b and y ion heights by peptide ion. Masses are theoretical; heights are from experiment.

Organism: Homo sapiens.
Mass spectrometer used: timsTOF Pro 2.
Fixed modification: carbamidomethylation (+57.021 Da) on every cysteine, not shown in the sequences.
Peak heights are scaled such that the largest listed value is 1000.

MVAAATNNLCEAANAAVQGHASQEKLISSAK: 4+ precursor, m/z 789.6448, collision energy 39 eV
302.153 : 466 "b3",
373.190 : 262 "b4",
392.214 : 278 "y4",
444.228 : 649 "b5",
505.298 : 309 "y5",
545.275 : 304 "b6",
618.382 : 204 "y6",
649.857 : 257 "y12^2+",
659.318 : 319 "b7",
678.367 : 403 "y13^2+",
742.397 : 461 "y14^2+",
746.477 : 435 "y7",
773.361 : 278 "b8",
791.931 : 534 "y15^2+",
827.450 : 1000 "y16^2+",
862.968 : 513 "y17^2+",
875.520 : 183 "y8",
886.445 : 660 "b9",
919.990 : 387 "y18^2+",
955.508 : 471 "y19^2+",
991.027 : 476 "y20^2+",
1003.578 : 167 "y9",
1046.476 : 450 "b10",
1055.548 : 340 "y21^2+",
1135.563 : 613 "y22^2+",
1161.647 : 246 "y11",
1175.518 : 115 "b11",
1192.105 : 644 "y23^2+",
1249.127 : 414 "y24^2+",
1317.593 : 167 "b13",
1355.728 : 251 "y13"

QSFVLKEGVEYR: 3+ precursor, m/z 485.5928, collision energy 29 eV
338.182 : 281 "y2",
363.166 : 209 "b3",
440.730 : 441 "y7^2+",
462.235 : 399 "b4",
467.225 : 503 "y3",
497.272 : 510 "y8^2+",
546.806 : 314 "y9^2+",
566.293 : 170 "y4",
575.319 : 190 "b5",
620.340 : 320 "y10^2+",
623.315 : 1000 "y5",
663.856 : 304 "y11^2+",
752.357 : 824 "y6",
880.452 : 242 "y7",
889.478 : 121 "b8",
993.536 : 307 "y8",
1092.605 : 29 "y9"

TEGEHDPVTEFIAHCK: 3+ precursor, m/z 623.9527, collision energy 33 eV
307.143 : 378 "y2",
314.665 : 634 "y5^2+",
335.127 : 576 "b6^2+",
383.654 : 546 "b7^2+",
388.200 : 535 "y6^2+",
417.162 : 448 "b4",
444.202 : 355 "y3",
483.712 : 616 "b9^2+",
503.245 : 1000 "y8^2+",
515.240 : 552 "y4",
548.233 : 76 "b10^2+",
552.779 : 488 "y9^2+",
554.221 : 773 "b5",
601.305 : 471 "y10^2+",
628.324 : 866 "y5",
658.819 : 802 "y11^2+",
669.247 : 262 "b6",
766.300 : 308 "b7",
775.392 : 192 "y6",
782.357 : 227 "b14^2+",
820.380 : 488 "y14^2+",
865.369 : 523 "b8",
904.435 : 169 "y7",
966.416 : 285 "b9",
1005.482 : 384 "y8",
1095.459 : 401 "b10",
1104.551 : 110 "y9",
1201.603 : 390 "y10",
1242.527 : 215 "b11",
1316.630 : 390 "y11"

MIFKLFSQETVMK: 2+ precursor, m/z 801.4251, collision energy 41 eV
245.132 : 1000 "b2",
377.222 : 473 "y3",
392.200 : 443 "b3",
478.269 : 977 "y4",
520.295 : 427 "b4",
607.312 : 298 "y5",
633.379 : 924 "b5",
735.371 : 244 "y6",
780.448 : 588 "b6",
822.403 : 542 "y7",
969.471 : 382 "y8",
995.538 : 527 "b8",
1082.555 : 405 "y9",
1210.650 : 458 "y10",
1324.697 : 244 "b11",
1357.718 : 489 "y11",
1455.737 : 92 "b12"

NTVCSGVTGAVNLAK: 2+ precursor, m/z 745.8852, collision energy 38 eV
315.166 : 738 "b3",
445.277 : 641 "y4",
544.345 : 515 "y5",
619.250 : 379 "b6",
672.404 : 1000 "y7",
773.452 : 553 "y8",
872.520 : 602 "y9",
929.541 : 524 "y10",
1176.604 : 515 "y12"

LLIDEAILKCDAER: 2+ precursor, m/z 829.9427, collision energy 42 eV
304.162 : 648 "y2",
375.199 : 574 "y3",
455.286 : 898 "b4",
490.226 : 318 "y4",
584.329 : 338 "b5",
650.256 : 743 "y5",
655.366 : 709 "b6",
768.450 : 358 "b7",
778.351 : 1000 "y6",
881.534 : 608 "b8",
891.435 : 419 "y7",
1004.519 : 500 "y8",
1075.556 : 372 "y9",
1169.660 : 284 "b10",
1204.599 : 236 "y10",
1284.687 : 480 "b11",
1319.626 : 61 "y11",
1432.710 : 358 "y12"

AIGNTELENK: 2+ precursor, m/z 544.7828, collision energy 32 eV
390.198 : 847 "y3",
586.283 : 122 "b6",
632.325 : 816 "y5",
699.367 : 592 "b7",
733.373 : 969 "y6",
828.410 : 929 "b8",
847.416 : 377 "y7",
904.437 : 1000 "y8",
942.453 : 367 "b9"

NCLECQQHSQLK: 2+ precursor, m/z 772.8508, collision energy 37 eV
275.081 : 935 "b2",
475.287 : 913 "y4",
612.346 : 1000 "y5",
677.238 : 750 "b5",
740.405 : 533 "y6",
868.464 : 620 "y7",
1028.494 : 565 "y8",
1070.414 : 663 "b8",
1157.537 : 522 "y9",
1270.621 : 728 "y10"

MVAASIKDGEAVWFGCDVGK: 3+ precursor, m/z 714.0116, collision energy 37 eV
302.153 : 548 "b3",
303.203 : 730 "y3",
391.679 : 756 "y7^2+",
484.718 : 878 "y8^2+",
501.750 : 244 "b10^2+",
578.260 : 705 "y5",
586.803 : 713 "b12^2+",
635.282 : 278 "y6",
753.376 : 756 "b14^2+",
782.350 : 783 "y7",
784.364 : 452 "y14^2+",
816.428 : 730 "b8",
840.906 : 583 "y15^2+",
884.422 : 722 "y16^2+",
919.941 : 617 "y17^2+",
955.459 : 1000 "y18^2+",
968.429 : 922 "y8",
1002.492 : 609 "b10",
1004.993 : 522 "y19^2+",
1067.498 : 583 "y9",
1073.530 : 356 "b11",
1138.535 : 617 "y10",
1172.598 : 287 "b12",
1567.721 : 539 "y14"

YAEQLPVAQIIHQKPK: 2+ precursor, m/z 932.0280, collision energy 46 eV
244.166 : 497 "y2",
364.150 : 422 "b3",
492.209 : 1000 "b4",
605.293 : 335 "b5",
750.462 : 168 "y6",
863.546 : 261 "y7",
991.605 : 199 "y8",
1000.510 : 261 "b9",
1258.763 : 416 "y11",
1619.890 : 143 "b14"

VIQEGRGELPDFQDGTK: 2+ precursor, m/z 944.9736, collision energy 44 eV
305.182 : 315 "y3",
420.209 : 1000 "y4",
548.267 : 618 "y5",
695.336 : 809 "y6",
869.448 : 596 "b8",
907.416 : 214 "y8",
982.532 : 135 "b9",
1194.611 : 730 "b11",
1206.564 : 135 "y11",
1548.729 : 674 "y14",
1584.765 : 427 "b14",
1641.787 : 303 "b15"

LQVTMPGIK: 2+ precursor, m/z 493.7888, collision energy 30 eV
242.150 : 268 "b2",
260.197 : 110 "y2",
317.218 : 105 "y3",
341.218 : 80 "b3",
414.271 : 913 "y4",
442.266 : 48 "b4",
545.312 : 454 "y5",
573.307 : 41 "b5",
646.359 : 307 "y6",
727.381 : 139 "b7",
745.428 : 1000 "y7",
873.486 : 170 "y8"

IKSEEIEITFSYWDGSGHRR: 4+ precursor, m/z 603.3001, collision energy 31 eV
263.154 : 308 "y4^2+",
335.181 : 293 "y6^2+",
392.694 : 186 "y7^2+",
458.261 : 160 "b4",
485.734 : 305 "y8^2+",
522.285 : 334 "b9^2+",
567.265 : 228 "y9^2+",
587.304 : 180 "b5",
610.781 : 435 "y10^2+",
612.332 : 183 "y5",
639.335 : 458 "b11^2+",
669.354 : 154 "y6",
684.316 : 432 "y11^2+",
700.388 : 225 "b6",
734.839 : 376 "y12^2+",
784.381 : 195 "y7",
791.381 : 145 "y13^2+",
829.430 : 1000 "b7",
855.903 : 183 "y14^2+",
912.445 : 201 "y15^2+",
942.514 : 272 "b8",
1043.562 : 163 "b9"